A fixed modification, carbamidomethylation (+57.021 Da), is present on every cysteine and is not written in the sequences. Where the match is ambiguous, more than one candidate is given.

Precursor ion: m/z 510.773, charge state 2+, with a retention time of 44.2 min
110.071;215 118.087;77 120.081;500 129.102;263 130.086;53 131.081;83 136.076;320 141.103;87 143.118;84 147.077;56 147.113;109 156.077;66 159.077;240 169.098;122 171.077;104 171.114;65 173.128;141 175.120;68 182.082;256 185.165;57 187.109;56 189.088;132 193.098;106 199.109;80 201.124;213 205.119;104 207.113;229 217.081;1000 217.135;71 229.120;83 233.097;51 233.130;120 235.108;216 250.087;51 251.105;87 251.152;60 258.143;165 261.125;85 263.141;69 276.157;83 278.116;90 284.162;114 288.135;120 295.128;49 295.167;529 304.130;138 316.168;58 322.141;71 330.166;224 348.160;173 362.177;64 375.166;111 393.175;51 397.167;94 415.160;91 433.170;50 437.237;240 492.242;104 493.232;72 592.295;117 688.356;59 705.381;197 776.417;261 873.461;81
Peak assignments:
147.113	y1
592.295	y5
705.381	y6
776.417	y7
873.461	y8
437.237	y8++
316.168	b3
129.102	y1-H2O
130.086	y1-NH3
258.143	y2-NH3
288.135	y5-NH3++
688.356	y6-NH3
217.135	a2
120.081	imm. F
Rank 1: FPALSTEQK
P(correct): 0.99
Modifications: none; Share of listed intensity explained: 25%; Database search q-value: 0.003; Protein match: Fructose-bisphosphate aldolase B (aldob, Q8JH71); Taxon: Danio rerio; Order not fixed by the main ion series: S5-Q8

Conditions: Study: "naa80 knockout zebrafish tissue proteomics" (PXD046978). Taxon: Danio rerio. Sample conditions: material: gut; genotype: wild type. Digestion protease: trypsin. The spectra come from Orbitrap Exploris 480, and fragmentation was by HCD.